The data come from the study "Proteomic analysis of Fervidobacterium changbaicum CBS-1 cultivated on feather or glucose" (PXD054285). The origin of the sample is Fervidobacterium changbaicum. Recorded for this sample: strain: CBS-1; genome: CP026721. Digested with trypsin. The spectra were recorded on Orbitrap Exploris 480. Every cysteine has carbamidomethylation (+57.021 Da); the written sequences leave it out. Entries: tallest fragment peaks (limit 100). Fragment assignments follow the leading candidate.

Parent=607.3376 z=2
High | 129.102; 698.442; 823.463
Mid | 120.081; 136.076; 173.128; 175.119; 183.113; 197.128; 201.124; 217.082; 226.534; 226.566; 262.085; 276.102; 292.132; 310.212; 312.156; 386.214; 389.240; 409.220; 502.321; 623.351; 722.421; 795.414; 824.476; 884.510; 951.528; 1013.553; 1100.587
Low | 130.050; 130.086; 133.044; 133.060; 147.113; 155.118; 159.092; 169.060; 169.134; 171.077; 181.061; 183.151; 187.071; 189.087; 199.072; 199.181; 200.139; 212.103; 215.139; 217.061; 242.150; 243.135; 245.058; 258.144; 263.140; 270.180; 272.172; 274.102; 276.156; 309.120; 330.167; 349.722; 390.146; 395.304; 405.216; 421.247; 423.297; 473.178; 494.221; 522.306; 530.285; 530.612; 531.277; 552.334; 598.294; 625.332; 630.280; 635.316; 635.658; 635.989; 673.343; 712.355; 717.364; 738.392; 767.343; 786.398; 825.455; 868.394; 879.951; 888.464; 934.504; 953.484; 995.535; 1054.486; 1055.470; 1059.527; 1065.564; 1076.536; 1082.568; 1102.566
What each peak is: [(147.11, "y1 +K"), (276.16, "y2 +E"), (389.24, "y3 +L"), (502.32, "y4 +I"), (698.44, "y6 +PV"), (349.72, "y6(2+)"), (884.51, "y8 +GE"), (1013.55, "y9 +E"), (1100.59, "y10 +S"), (201.12, "b2 +LS"), (330.17, "b3 +E"), (712.36, "b7"), (129.10, "y1-18"), (130.09, "y1-17"), (258.14, "y2-18"), (995.54, "y9-18"), (1082.57, "y10-18"), (183.11, "b2-18"), (312.16, "b3-18"), (173.13, "a2"), (274.10, "internal-SEG"), (310.21, "internal-PVI"), (423.30, "internal-PVIL")]
What it could be:
#1 LSEGEPVILEK (confidence 0.99)
Formula: C54H92N12O19
Calculated monoisotopic mass: 1212.6602 Da
Mass error: +0.4 ppm
Intensity explained: 35%
Bond coverage: 8 of 10
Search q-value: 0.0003
Specificity: one end was not made by the enzyme
Order not shown by the fragments: G4-E5, P6-V7